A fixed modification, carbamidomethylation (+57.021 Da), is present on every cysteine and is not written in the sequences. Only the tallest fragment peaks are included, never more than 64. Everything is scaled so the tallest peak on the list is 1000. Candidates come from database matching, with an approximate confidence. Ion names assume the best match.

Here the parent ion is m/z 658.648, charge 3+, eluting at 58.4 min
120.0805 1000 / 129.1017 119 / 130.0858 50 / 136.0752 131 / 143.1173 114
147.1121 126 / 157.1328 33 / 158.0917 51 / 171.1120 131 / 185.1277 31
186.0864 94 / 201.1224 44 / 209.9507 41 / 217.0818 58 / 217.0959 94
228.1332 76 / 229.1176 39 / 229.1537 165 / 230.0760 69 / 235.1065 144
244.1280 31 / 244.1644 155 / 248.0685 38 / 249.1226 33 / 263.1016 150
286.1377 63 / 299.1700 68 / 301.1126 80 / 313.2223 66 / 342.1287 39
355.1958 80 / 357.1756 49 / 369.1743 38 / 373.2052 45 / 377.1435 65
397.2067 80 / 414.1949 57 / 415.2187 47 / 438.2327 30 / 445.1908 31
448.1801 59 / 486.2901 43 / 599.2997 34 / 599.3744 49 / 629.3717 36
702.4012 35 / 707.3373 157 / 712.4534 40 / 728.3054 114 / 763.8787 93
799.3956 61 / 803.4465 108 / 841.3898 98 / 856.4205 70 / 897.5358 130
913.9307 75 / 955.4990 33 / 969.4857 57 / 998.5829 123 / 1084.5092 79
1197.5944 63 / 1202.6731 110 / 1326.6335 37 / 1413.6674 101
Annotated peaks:
| m/z | ion |
|---|---|
| 120.0805 | imm. F |
| 129.1017 | y1-18 |
| 130.0858 | y1-17 |
| 136.0752 | imm. Y |
| 147.1121 | y1 |
| 157.1328 | int AI-28 |
| 158.0917 | int NA-28 |
| 185.1277 | int AI |
| 186.0864 | int NA |
| 201.1224 | int IS |
| 217.0818 | int SE |
| 229.1176 | int LD |
| 230.0760 | int DN |
| 235.1065 | a2 |
| 244.1280 | int DK |
| 263.1016 | b2 |
| 299.1700 | int NAI |
| 301.1126 | int DNA |
| 377.1435 | b3 |
| 397.2067 | y3 |
| 414.1949 | int DNAI |
| 445.1908 | int SELD |
| 448.1801 | b4 |
| 599.2997 | y10(2+) |
| 707.3373 | y12(2+) |
| 728.3054 | y6 |
| 763.8787 | y13(2+) |
| 799.3956 | y14(2+) |
| 841.3898 | y7 |
| 856.4205 | y15(2+) |
| 913.9307 | y16(2+) |
| 969.4857 | y8 |
| 1084.5092 | y9 |
| 1197.5944 | y10 |
| 1326.6335 | y11 |
| 1413.6674 | y12 |
Peptide: FDNAISELDKLSEDSYK 99%
Formula: C86H132N20O33; Calculated mass: 1972.9266 Da; Intensity explained: 65%; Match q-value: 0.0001; Protein: 14-3-3-like protein (LOC116304787, A0A6P8IWK4); Peptide ends: one end was not made by the enzyme; Residues the ladder does not order: S12-D14, S15-Y16

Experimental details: Origin (species): Actinia fragacea. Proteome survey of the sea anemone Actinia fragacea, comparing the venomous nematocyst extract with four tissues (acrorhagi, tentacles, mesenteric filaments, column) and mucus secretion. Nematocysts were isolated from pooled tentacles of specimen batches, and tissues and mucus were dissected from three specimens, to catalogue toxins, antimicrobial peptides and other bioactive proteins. Digestion: trypsin. The instrument was Q Exactive HF, and the fragmentation method was HCD.